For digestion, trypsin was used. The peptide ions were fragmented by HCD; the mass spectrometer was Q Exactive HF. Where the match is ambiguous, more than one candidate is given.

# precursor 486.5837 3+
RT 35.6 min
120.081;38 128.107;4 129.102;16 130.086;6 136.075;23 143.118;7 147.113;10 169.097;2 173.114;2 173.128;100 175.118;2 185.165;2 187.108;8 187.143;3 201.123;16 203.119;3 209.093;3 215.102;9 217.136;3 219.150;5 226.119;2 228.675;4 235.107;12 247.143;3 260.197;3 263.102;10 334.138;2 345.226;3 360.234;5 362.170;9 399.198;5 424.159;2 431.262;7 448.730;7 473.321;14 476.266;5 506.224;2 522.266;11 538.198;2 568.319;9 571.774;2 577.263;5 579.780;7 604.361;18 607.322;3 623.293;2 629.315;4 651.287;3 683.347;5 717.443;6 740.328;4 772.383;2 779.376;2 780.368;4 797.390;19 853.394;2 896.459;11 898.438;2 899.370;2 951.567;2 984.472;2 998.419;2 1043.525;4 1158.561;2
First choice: SIVDFVNDHGNIK
Confidence: 99%
Mods: none
Precursor mass error: -1.2 ppm
Backbone bonds with an ion: 10 of 12
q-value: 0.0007
Precursor neutral mass: 1456.729 Da
Order not shown by the fragments: S1-I2, G10-N11
Fragment assignments: 120.081 (imm(F)), 129.102 (y1-H2O), 130.086 (y1-NH3), 147.113 (y1), 173.128 (a2), 187.108 (VD-CO internal), 201.123 (b2), 215.102 (VD internal), 219.150 (FV-CO internal), 235.107 (DF-CO internal), 247.143 (FV internal), 260.197 (y2), 263.102 (DF internal), 362.170 (VDF internal), 399.198 (y7++), 424.159 (NDHG internal), 431.262 (y4), 448.730 (y8++), 522.266 (y9++), 568.319 (y5), 579.780 (y10++), 629.315 (y11++), 683.347 (y6), 779.376 (y7-H2O), 780.368 (y7-NH3), 797.390 (y7), 896.459 (y8), 1043.525 (y9), 1158.561 (y10)